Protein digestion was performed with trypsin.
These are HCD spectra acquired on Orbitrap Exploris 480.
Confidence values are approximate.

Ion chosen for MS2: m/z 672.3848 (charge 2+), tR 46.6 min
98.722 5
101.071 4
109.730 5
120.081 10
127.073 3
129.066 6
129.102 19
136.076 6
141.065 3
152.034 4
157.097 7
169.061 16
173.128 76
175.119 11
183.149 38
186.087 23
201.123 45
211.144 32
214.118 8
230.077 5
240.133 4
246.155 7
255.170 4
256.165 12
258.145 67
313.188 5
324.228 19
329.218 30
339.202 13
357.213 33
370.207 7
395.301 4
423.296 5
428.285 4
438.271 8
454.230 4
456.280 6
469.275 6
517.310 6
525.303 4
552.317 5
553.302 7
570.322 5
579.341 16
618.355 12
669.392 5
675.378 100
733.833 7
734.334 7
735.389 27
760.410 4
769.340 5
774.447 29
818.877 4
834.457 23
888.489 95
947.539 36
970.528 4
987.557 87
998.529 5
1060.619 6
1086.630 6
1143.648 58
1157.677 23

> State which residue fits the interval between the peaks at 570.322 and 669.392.
The gap equals 99.070 and corresponds to valine (V), which has a residue mass of 99.068.

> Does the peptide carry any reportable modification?
No.

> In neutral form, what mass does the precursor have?
In daltons, 1342.755, from (m/z − 1.00728) × 2.

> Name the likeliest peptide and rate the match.
TVGVVNVGTSAIAR [very strong, 99%]

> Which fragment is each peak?
675.378  y7
888.489  y9
987.557  y10
173.128  a2
258.145  b3
1143.648  y12
201.123  b2
357.213  b4
329.218  a4
774.447  y8
129.102  internal VG-CO
339.202  b4-H2O
256.165  internal VGV
618.355  y6
175.119  y1
214.118  internal VN
438.271  b5-H2O
370.207  internal GVVN
553.302  b6-NH3
157.097  internal VG
246.155  y2
517.310  y5
456.280  b5
1086.630  y11
669.392  b7
313.188  internal VVN
552.317  b6-H2O
570.322  b6
970.528  y10-NH3
240.133  b3-H2O
428.285  a5
Likely co-fragmented peptide: GQPILVGTTSIEK [z=2] - b2 186.087, y7 735.389, y8 834.457, y9 947.539, y10 1060.619, y11 1157.677